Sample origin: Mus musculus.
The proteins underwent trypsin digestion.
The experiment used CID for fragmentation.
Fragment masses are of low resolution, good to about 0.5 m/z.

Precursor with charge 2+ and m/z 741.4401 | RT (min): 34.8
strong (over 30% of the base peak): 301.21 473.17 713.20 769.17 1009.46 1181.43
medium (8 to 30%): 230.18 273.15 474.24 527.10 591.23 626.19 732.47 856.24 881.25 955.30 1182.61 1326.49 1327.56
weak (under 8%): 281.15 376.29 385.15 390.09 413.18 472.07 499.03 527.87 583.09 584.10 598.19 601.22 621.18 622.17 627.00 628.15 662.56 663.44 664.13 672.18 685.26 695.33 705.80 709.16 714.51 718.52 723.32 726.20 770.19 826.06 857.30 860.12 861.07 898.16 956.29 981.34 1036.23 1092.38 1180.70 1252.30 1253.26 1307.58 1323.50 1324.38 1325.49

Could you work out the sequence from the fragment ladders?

Precursor at m/z 741.4401 and 2+, hence neutral mass 1480.866 Da.

Reading from the C-terminal end, the y series starts at water plus a proton (19.018):
y1 376.29: +357.27 = K(+229.16)
y2 473.17: +96.88 = P
y3 601.22: +128.05 = Q
y4 672.18: +70.96 = A
y5 769.17: +96.99 = P
y6 856.24: +87.07 = S
y7 955.30: +99.06 = V
y9 1181.43: +226.13 = perhaps E + P, or L/I + L/I (order unknown)
From the final y ion to the whole peptide (MH+): 300.44 = A with the terminal +229.16

b series read N-terminus first; origin at a proton (1.007):
b1 301.21: +300.20 = A with the terminal +229.16
b3 527.10: +225.89 = perhaps E + P, or L/I + L/I (order unknown)
b4 626.19: +99.09 = V
b5 713.20: +87.01 = S
b7 881.25: +168.05 = perhaps A + P (order unknown)
b8 1009.46: +128.21 = Q
Final b -> MH+ less water: 454.40 = perhaps K(+229.16) + P (order unknown)

So far the sequence reads (tmt)-A<gap 225.89>VSPAQPK(tmt), with masses in place of the unread parts.

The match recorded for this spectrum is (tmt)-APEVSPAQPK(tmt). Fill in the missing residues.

Gap 225.89 -> PE (226.095)
The peptide's calculated mass is 1480.866 Da.

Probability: 99%
Fragment annotation: 473.17 is y2, 1181.43 is y9, 1009.46 is b8, 713.20 is b5, 769.17 is y5, 301.21 is b1, 856.24 is y6, 591.23 is y9²⁺, 732.47 is parent-H2O²⁺, 626.19 is b4, 527.10 is b3, 1182.61 is y9 13C, 955.30 is y7, 474.24 is y2 13C, 881.25 is b7, 273.15 is a1, 601.22 is y3, 770.19 is y5 13C, 981.34 is a8, 376.29 is y1, 584.10 is y3-NH3, 695.33 is b5-H2O, 627.00 is b4 13C, 598.19 is a4, 956.29 is y7 13C, 857.30 is y6 13C, 672.18 is y4, 685.26 is a5, 499.03 is a3